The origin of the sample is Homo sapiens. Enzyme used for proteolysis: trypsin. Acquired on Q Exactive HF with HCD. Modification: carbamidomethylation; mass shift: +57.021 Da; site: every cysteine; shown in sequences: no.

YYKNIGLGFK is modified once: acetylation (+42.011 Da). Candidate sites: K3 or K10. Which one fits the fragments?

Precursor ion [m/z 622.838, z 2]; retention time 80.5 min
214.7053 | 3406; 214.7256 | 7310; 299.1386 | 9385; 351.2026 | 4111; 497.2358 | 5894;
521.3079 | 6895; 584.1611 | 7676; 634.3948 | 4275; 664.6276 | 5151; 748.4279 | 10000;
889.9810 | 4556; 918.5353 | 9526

b3 at 497.2358, y5 at 521.3079 and y7 at 748.4279 can be explained by K3 but not by K10. K3 carries the modification: YYK(ac)NIGLGFK.

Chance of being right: 99%
Matched peaks:
m/z 748.4279: y7
m/z 918.5353: y8
m/z 299.1386: a2
m/z 521.3079: y5
m/z 497.2358: b3
m/z 634.3948: y6
m/z 351.2026: y3